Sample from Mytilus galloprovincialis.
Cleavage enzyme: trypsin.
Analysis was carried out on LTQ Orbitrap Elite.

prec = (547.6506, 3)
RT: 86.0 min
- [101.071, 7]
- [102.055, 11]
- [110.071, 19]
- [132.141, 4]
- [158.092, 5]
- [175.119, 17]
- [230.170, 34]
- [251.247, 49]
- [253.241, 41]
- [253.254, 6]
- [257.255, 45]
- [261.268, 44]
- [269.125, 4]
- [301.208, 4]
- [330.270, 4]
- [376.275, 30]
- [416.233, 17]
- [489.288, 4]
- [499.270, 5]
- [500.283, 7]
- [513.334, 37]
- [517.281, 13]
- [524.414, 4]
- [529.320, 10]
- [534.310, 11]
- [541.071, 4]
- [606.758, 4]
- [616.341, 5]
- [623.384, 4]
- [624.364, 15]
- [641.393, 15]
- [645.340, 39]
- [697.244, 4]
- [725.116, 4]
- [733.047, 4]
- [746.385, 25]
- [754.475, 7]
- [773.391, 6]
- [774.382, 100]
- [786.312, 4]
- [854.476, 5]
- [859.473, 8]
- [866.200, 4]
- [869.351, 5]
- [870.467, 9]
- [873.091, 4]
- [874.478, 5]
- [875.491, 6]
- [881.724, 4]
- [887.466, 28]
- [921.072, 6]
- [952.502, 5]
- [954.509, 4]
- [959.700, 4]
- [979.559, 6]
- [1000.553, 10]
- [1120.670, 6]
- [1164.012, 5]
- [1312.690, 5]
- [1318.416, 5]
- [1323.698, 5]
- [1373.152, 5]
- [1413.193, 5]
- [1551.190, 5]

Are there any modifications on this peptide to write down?
Affirmative: a TMT 6/10/11-plex tag on the N-terminus and a TMT 6/10/11-plex tag on K10.

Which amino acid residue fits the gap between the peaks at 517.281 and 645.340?
Delta = 128.059; match: glutamine (Q) (residue mass 128.059).

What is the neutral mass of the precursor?
M = (m/z − 1.00728) × 3 = 1639.930 Da.

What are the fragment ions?
376.275 y1
513.334 y2
641.393 y3
754.475 y4
301.208 b1
416.233 b2
517.281 b3
645.340 b4
774.382 b5
887.466 b6
1000.553 b7
623.384 y3-18
624.364 y3-17
1323.698 y9-17
499.270 b3-18
489.288 a3
746.385 a5
859.473 a6
101.071 imm Q
102.055 imm E
110.071 imm H
230.170 intact tag

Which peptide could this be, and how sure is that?
  [+229.1629]-ADTQELLQHK[+229.1629]	99%

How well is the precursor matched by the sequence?
theoretical_mz=547.6506; error=0.0 ppm.

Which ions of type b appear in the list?
b1, b2, b3, b4, b5, b6 and b7.

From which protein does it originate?
non-specific serine/threonine protein kinase (MGAL_10B094102, A0A8B6HFZ0), residues 453 to 462.

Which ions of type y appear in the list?
y1, y2, y3 and y4.